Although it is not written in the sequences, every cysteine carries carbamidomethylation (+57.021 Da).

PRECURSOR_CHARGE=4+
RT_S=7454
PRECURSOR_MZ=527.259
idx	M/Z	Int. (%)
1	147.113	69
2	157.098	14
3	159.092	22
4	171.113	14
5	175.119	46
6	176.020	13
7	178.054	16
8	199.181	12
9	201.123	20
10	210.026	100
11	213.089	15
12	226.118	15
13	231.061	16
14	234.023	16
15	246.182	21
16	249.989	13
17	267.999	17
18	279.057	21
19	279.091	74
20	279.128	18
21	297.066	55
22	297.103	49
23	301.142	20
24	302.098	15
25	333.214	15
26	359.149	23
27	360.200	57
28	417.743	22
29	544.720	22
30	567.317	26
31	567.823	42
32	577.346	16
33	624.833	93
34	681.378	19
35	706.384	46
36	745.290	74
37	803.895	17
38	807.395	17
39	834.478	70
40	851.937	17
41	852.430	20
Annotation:
- y(1) +K, 147.113
- y(2) +V, 246.182
- y(3) +S, 333.214
- y(5) +MI, 577.346
- y(6) +E, 706.384
- y(7) +K, 834.478
- y(7)^2, 417.743
- y(10)^2 +DAI, 567.317
- y(11)^2 +D, 624.833
- y(12)^2 +L, 681.378
- y(15)^2 +PDE, 851.937
- b(6), 745.290
- b(9)^2 +LDD, 544.720
- internal-DDA, 302.098
Possible identities:
* CDKPDELDDAIKEMISVK	99%
PTMs: only the fixed ones
Elemental formula: C88H148N22O33S2
Calculated monoisotopic mass: 2105.0021 Da
Bond coverage: 11 of 17
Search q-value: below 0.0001
Observed mass: 2105.007 Da
Stretches of unproven order: C1-K3, P4-E6, A10-I11, M14-I15

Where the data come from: enzyme=trypsin. MS instrument: Q Exactive.